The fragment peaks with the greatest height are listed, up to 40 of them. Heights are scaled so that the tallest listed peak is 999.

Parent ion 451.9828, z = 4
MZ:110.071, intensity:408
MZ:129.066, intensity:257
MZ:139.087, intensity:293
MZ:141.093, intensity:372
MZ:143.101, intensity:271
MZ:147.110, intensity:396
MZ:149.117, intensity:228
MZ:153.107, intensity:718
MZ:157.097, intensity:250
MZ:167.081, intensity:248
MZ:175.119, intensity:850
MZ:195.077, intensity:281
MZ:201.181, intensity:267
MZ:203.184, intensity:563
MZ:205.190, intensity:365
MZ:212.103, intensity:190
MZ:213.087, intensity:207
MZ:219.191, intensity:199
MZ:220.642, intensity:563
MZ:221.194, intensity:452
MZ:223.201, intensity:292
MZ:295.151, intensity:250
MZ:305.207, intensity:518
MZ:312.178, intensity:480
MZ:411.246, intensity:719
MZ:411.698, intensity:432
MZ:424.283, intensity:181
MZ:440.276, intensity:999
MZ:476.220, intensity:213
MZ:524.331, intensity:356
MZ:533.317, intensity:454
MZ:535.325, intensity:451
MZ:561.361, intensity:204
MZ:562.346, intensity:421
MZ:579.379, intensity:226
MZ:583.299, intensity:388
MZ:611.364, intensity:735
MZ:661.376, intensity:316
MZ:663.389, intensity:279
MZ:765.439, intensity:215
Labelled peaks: 175.119 [y1+ +R] | 312.178 [y2+ +H] | 411.246 [y3+ +V] | 524.331 [y4+ +I] | 611.364 [y5+ +S] | 765.439 [y7+ +GP] | 295.151 [y2-NH3+] | 110.071 [immonium H]
Top candidate: (+304.21)-QEYDEAGPSIVHR (prob. 99%)
Calculated monoisotopic mass: 1803.9058 Da | Precursor error: -2.1 ppm | Backbone bonds with an ion: 6 of 12 | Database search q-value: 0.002 | Precursor neutral mass: 1803.902 Da | Residues whose order the peaks leave open: Q1-A6, G7-P8

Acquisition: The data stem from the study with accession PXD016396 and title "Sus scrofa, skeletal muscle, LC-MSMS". organism=Sus scrofa domesticus. Sample details: run type: fraction series; strain: Duroc x Landrace x Large White crossbred; material: longissimus dorsi skeletal muscle; multiplexed diets: control (1.31% lysine), lysine deficiency (0.83% lysine), lysine rescue, pooled reference; fraction: 8. Enzyme: trypsin. Note that the data were acquired on Orbitrap Fusion with HCD fragmentation.